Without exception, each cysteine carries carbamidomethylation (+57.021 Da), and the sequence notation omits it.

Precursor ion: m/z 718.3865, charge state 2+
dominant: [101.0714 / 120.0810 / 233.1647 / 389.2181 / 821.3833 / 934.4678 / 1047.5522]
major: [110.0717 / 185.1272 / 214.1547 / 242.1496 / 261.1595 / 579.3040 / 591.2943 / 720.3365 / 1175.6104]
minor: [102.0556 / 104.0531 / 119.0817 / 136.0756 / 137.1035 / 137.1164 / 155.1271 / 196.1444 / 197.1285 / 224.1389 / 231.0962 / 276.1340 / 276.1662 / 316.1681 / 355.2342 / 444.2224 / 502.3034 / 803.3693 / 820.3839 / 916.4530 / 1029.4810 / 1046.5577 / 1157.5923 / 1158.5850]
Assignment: FIQLLTEFQMR(+10.01) - almost certain
Elemental formula: C60[13C]6H104N12[15N]4O17S
Theoretical neutral mass: 1434.7569 Da
Share of listed intensity explained: 86%
Backbone bonds with an ion: 9 of 10
Source protein: ATPase family AAA domain-containing protein 5 (ATAD5, Q96QE3)
Location: 1492-1502
Taxon: Homo sapiens
Measured neutral mass: 1434.758 Da
Residues the ladder does not order: F1-I2
What each peak is: 101.0714 (imm. Q), 102.0556 (imm. E), 104.0531 (imm. M), 120.0810 (imm. F), 185.1272 (y_1), 214.1547 (IQ-CO internal), 231.0962 (TE internal), 233.1647 (a_2), 242.1496 (IQ internal), 261.1595 (b_2), 276.1340 (FQ internal), 316.1681 (y_2), 355.2342 (IQL internal), 389.2181 (b_3), 444.2224 (y_3), 502.3034 (b_4), 579.3040 (y_9-H2O^2), 591.2943 (y_4), 720.3365 (y_5), 803.3693 (y_6-H2O), 821.3833 (y_6), 916.4530 (y_7-H2O), 934.4678 (y_7), 1047.5522 (y_8), 1157.5923 (y_9-H2O), 1158.5850 (y_9-NH3), 1175.6104 (y_9)

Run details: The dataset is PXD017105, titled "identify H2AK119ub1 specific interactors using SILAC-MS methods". Organism: Homo sapiens. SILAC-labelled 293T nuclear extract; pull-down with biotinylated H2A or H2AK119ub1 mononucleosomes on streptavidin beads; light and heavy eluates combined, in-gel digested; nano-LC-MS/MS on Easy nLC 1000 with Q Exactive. Sample details: strain: HEK293T; material: nuclear extract pull-down; extract: mononucleosome pull-down, in-gel digest; bait: H2AK119ub1 mononucleosome and unmodified H2A mononucleosome mixed. Proteolysis was carried out with trypsin. MS instrument: Q Exactive | fragmentation: HCD.